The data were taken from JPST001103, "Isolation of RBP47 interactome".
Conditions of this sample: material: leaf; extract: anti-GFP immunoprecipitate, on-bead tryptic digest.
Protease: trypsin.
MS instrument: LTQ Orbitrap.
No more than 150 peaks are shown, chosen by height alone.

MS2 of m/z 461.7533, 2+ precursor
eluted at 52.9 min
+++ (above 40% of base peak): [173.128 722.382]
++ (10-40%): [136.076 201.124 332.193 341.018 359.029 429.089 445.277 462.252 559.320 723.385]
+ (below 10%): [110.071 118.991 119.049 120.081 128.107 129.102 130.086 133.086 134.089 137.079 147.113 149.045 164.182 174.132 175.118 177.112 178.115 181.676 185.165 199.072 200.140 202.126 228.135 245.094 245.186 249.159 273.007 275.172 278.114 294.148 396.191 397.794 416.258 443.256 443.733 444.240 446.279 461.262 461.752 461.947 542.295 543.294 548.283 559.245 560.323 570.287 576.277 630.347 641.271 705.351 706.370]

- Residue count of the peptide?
  It contains 9 residues.

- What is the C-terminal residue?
  Lysine [K].

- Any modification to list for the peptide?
  No, none to report.

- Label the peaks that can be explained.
  147.11 is y1 +K, 275.17 is y3 +GA, 332.19 is y4 +G, 445.28 is y5 +L, 559.32 is y6 +N, 722.38 is y7 +Y, 201.12 is b2 +SL, 705.35 is b7, 129.10 is y1-18, 130.09 is y1-17, 200.14 is y2-18, 542.30 is y6-17, 173.13 is a2, 461.75 is precursor(2+), 228.14 is internal-NL, 278.11 is internal-YN, 136.08 is immonium Y, 137.08 is immonium Y isotope, 174.13 is a2 isotope, 202.13 is b2 isotope, 446.28 is y5 isotope, 543.29 is y6-17 isotope, 560.32 is y6 isotope, 723.39 is y7 isotope

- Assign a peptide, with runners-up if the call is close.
  1) SLYNLGGAK - high, 99%

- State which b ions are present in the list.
  b2 and b7.

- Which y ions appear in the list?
  y1, y3, y4, y5, y6 and y7.